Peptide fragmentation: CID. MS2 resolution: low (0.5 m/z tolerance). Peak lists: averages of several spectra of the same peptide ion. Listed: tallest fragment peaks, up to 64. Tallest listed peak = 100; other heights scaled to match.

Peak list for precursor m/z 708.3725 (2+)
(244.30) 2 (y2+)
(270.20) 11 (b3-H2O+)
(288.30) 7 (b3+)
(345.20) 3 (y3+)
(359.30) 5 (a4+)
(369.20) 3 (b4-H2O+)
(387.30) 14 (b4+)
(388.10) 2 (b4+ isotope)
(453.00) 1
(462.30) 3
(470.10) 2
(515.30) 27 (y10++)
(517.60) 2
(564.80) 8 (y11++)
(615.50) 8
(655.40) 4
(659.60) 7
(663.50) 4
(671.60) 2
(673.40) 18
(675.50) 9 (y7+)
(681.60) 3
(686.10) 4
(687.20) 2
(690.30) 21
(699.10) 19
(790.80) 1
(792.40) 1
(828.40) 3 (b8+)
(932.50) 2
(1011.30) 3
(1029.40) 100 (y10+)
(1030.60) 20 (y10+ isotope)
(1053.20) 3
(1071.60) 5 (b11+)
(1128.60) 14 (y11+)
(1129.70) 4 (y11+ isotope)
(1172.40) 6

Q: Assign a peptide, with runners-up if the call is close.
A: STVVPQESATATPK [very strong]

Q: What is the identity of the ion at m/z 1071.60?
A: m/z 1071.60 is b11+: the first 11 residues (STVVPQESATA), charge 1+.

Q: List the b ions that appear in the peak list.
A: b3, b4, b8 and b11.